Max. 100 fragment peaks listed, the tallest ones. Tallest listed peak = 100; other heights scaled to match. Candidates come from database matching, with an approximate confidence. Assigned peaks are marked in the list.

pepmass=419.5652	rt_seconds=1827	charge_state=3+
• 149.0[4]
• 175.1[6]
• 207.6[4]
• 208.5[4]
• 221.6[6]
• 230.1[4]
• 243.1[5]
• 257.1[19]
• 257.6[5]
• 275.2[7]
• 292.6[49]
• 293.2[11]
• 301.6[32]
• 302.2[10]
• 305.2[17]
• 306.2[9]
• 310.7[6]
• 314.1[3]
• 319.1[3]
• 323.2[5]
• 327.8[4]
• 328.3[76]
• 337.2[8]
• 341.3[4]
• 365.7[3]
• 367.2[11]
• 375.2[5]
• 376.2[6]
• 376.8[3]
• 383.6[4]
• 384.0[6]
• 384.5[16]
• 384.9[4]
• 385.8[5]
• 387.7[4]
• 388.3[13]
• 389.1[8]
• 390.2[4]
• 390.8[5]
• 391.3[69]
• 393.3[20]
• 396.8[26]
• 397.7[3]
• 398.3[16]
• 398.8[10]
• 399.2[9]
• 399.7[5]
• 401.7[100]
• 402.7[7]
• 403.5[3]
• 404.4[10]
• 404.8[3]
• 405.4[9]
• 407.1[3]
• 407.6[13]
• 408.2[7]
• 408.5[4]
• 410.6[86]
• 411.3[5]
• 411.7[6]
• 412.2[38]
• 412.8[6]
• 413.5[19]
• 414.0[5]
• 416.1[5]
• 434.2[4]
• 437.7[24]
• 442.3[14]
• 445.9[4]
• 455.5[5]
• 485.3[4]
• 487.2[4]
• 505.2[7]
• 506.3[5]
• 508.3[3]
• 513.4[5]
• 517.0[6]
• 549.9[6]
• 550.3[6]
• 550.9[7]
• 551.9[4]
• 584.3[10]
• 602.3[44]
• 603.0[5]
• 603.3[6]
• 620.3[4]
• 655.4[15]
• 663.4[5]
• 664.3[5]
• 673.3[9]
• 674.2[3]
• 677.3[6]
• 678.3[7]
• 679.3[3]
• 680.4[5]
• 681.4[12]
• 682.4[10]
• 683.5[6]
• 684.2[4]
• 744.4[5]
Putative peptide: no confident match
Neutral mass: 1255.674 Da

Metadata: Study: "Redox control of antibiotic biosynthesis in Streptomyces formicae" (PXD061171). Derived from Streptomyces formicae. Conditions of this sample: material: whole-cell biomass; medium: SFM agar; time: 5 days growth. Proteins were subjected to digestion with trypsin. Instrument used: Orbitrap Eclipse. Fragmentation used: CID. MS2 resolution: low (0.5 m/z tolerance).